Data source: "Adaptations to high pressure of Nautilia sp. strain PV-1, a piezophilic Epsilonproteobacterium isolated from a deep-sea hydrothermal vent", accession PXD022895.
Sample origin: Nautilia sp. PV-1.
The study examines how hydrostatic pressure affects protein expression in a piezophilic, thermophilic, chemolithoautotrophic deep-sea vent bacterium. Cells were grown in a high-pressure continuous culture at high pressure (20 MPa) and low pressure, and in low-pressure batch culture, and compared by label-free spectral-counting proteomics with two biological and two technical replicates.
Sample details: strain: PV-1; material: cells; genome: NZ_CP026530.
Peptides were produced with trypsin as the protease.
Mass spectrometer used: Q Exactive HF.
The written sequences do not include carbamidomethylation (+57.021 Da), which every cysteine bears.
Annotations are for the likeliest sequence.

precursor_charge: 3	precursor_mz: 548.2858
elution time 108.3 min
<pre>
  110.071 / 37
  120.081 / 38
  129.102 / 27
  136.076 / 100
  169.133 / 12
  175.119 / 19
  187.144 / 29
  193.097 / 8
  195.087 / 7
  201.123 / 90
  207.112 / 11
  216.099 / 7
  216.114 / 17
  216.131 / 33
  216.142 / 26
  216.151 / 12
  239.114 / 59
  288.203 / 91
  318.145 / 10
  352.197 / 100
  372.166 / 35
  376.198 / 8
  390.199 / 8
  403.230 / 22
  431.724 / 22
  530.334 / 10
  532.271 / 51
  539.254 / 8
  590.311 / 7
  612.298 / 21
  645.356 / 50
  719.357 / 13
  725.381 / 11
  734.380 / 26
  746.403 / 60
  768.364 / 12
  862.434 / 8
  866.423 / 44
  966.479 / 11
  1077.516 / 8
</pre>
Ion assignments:
Imm-H: 110.07
Imm-Y: 136.08
y1: 175.12
b2: 239.11
y2: 288.20
b3: 352.20
y3: 403.23
y4: 532.27
y5: 645.36
b7: 734.38
y6: 746.40
y8: 966.48
y9-18: 1077.52
Peptide: THIPVEGYTIEDLR
Estimated confidence: very strong
Also possible: none found
Mods: none
Chemical formula: C73H115N19O24
Error: -0.4 ppm
Bond coverage: 10 of 13
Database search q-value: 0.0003
Observed mass: 1641.836 Da